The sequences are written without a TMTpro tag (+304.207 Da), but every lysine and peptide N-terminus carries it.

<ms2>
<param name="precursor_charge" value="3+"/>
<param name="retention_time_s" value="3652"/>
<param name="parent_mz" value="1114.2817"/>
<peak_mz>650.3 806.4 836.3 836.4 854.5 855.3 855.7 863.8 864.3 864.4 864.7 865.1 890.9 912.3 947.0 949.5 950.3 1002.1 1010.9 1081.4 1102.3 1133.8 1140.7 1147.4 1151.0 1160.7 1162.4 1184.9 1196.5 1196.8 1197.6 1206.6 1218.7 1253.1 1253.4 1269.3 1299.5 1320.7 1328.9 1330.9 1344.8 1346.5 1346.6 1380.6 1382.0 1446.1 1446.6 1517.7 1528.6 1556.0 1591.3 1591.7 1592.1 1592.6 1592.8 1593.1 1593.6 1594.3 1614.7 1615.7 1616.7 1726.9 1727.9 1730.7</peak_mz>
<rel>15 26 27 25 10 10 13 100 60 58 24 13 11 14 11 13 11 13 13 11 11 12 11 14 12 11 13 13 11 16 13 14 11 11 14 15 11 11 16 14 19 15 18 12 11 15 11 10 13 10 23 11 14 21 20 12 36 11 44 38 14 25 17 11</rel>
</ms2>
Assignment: NGFIQSLKDDPS(-h2o)QSANVLGEAQK
Match probability: 0.85
Other possibilities: none of these, probability 0.15
Modifications: dehydration on S12; Chemical formula: C128[13C]21H241N33[15N]6O46; Theoretical neutral mass: 3339.8245 Da; Mass error: -0.4 ppm; Intensity explained: 40%; Backbone bonds with an ion: 9 of 22; Protein: Immunoglobulin G-binding protein A (spa, P38507); Residues: 62-84; Species: Staphylococcus aureus; Precursor neutral mass: 3339.823 Da
Fragment annotation: y3 (650.3), b9^2 (806.4), y5 (836.3), b10^2 (863.8), b5 (864.4), b12^2 (947.0), y6 (949.5), b13-H2O^2 (1002.1), b13^2 (1010.9), b17^2 (1196.8), b18^2 (1253.4), y10 (1320.7), b20^2 (1346.6), y12 (1517.7), y13 (1614.7), y13 isotope (1615.7), b10 (1726.9), b10 isotope (1727.9)

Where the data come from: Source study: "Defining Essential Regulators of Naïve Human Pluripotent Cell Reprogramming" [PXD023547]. Biological source: Homo sapiens. Sample details: material: pluripotent stem cell chromatin; extract: anti-PCGF3+5 chromatin immunoprecipitation (RIME). The protease used was trypsin. Run on Orbitrap Fusion Lumos, fragmented with CID. MS2 resolution: low (0.5 m/z tolerance).